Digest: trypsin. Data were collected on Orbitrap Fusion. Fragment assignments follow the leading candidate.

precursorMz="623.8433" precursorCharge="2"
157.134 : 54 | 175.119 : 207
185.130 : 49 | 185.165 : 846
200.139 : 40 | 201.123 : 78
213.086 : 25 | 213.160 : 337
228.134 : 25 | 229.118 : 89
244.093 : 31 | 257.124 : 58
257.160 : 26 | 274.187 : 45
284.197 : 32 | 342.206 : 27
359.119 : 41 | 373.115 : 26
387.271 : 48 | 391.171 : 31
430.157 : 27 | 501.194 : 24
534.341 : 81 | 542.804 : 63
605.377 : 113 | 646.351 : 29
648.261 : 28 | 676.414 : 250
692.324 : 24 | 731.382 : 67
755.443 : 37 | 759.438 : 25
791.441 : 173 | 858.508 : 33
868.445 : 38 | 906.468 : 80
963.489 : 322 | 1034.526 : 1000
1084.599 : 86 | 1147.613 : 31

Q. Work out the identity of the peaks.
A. int IA-CO (157.134) | y1+ (175.119) | int IA (185.130) | a2+ (185.165) | b2+ (213.160) | int AGD (244.093) | y2-NH3+ (257.160) | y2+ (274.187) | b3+ (284.197) | int AGDD (359.119) | y3+ (387.271) | y4+ (534.341) | y5+ (605.377) | y6+ (676.414) | y7+ (791.441) | y8+ (906.468) | y9+ (963.489) | y10+ (1034.526) | y11+ (1147.613)

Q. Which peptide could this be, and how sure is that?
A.
- VIAGDDAAFIVR (near certain, 99%)

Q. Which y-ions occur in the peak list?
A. y1, y2, y3, y4, y5, y6, y7, y8, y9, y10 and y11.

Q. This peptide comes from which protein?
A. PpiC domain-containing protein (SPO2145, Q5LRI3, Ruegeria pomeroyi), residues 542 to 553.

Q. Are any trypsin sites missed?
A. None.

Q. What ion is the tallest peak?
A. m/z 1034.526: y10+, the last 10 residues (AGDDAAFIVR), charge 1+.